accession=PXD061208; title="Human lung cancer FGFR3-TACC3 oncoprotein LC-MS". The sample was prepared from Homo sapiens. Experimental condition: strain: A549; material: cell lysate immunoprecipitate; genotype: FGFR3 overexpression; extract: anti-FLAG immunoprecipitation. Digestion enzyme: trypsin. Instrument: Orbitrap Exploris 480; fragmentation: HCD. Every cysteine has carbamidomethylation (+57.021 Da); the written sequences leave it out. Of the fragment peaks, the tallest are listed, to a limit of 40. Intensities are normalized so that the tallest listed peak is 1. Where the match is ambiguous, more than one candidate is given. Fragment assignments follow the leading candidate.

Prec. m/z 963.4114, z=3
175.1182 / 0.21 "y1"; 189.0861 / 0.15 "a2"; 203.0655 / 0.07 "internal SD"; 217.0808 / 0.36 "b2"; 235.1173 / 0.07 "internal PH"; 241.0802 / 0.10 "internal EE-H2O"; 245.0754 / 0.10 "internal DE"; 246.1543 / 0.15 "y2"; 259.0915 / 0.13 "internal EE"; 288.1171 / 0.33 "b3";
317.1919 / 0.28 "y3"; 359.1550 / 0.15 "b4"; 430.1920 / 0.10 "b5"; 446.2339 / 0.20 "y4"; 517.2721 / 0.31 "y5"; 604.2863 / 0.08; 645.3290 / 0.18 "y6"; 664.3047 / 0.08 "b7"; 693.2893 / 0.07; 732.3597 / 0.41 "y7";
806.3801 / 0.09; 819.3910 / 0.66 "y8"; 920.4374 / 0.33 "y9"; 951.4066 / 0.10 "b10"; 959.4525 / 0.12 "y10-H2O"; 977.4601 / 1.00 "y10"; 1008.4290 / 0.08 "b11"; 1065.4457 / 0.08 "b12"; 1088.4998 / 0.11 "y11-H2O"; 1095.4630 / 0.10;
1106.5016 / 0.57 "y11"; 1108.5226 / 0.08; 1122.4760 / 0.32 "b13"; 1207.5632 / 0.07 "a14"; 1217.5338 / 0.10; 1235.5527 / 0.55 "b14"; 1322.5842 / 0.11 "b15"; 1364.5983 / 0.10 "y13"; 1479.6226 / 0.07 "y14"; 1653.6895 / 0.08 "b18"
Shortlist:
- SEAAAPHTDAGGGLSSDEEEGTSSQAEAAR | 0.99
Modifications: none
Molecular formula: C113H178N36O53
Intensity explained: 94%
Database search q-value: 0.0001
Protein's organism: Homo sapiens
Residues the ladder does not order: S1-E2, P6-H7, T8-A10